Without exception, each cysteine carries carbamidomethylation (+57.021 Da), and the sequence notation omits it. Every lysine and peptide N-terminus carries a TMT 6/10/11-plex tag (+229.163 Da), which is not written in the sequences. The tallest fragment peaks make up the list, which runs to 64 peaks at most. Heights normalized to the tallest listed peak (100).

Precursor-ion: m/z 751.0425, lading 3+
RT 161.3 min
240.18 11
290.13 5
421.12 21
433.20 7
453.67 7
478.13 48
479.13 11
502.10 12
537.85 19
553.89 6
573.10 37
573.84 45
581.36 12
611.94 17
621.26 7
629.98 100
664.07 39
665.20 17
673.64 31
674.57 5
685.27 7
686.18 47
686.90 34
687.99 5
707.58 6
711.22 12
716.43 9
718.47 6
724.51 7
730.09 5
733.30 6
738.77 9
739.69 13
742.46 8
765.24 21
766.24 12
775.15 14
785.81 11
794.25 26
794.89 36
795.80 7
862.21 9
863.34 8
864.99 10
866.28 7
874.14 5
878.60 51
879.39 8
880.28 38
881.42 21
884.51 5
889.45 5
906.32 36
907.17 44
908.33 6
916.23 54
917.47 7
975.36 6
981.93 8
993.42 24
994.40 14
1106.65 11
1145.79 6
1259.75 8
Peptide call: YDLPGMPAALIDTWGMDR [99%]
Calculated monoisotopic mass: 2250.1016 Da
Mass error: +1.8 ppm
Bonds covered: 12 of 17
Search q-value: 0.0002
Organism: Paratrimastix pyriformis
Neutral mass: 2250.106 Da
Ion assignments:
| m/z | ion |
|---|---|
| 290.13 | y(2) |
| 421.12 | y(3) |
| 453.67 | b(6)^2+ |
| 478.13 | y(4) |
| 479.13 | y(4) iso1 |
| 537.85 | b(8)^2+ |
| 553.89 | y(9)^2+ |
| 573.10 | b(9)^2+ |
| 621.26 | b(3) |
| 629.98 | b(10)^2+ |
| 664.07 | y(5) |
| 665.20 | y(5) iso1 |
| 673.64 | y(12)^2+ |
| 686.18 | b(11)^2+ |
| 738.77 | y(13)^2+ |
| 765.24 | y(6) |
| 766.24 | y(6) iso1 |
| 785.81 | b(13)-H2O^2+ or b(13)-NH3^2+ |
| 794.89 | b(13)^2+ |
| 862.21 | y(7)-H2O |
| 878.60 | b(14)-H2O^2+ |
| 880.28 | y(7) |
| 881.42 | y(7) iso1 |
| 906.32 | b(6) |
| 907.17 | b(15)-H2O^2+ |
| 916.23 | b(15)^2+ |
| 975.36 | y(8)-H2O |
| 981.93 | b(16)^2+ |
| 993.42 | y(8) |
| 994.40 | y(8) iso1 |

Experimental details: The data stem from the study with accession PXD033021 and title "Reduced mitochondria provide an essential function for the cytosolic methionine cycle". Sample source (organism): Paratrimastix pyriformis. Enzymatic digestion was performed using trypsin. Acquired on Orbitrap Fusion with CID. Fragments were measured at unit resolution, so match them within 0.5 m/z.